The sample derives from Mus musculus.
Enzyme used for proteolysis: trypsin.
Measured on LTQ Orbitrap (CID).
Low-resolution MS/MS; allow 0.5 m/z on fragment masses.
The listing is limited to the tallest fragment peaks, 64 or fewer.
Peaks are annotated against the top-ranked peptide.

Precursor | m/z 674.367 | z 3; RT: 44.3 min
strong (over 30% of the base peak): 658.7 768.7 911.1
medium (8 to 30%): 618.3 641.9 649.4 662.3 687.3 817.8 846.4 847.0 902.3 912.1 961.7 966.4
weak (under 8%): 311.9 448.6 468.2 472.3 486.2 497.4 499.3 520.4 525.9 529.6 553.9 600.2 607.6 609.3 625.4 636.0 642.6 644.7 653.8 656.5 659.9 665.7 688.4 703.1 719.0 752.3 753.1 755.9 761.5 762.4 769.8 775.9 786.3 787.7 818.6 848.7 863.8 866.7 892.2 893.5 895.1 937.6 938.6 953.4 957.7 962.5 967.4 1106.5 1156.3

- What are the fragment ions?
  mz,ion
719.0,y13++
768.7,y14++ +V
817.8,y15++ +V
846.4,y16++ +G
911.1,y17++ +E
961.7,y18++ +T
486.2,b5
902.3,y17-H2O++ or y17-NH3++

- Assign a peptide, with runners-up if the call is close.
  VTEGVVDVIVYPSATDKTK - high

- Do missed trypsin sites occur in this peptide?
  1 left uncut: after K17.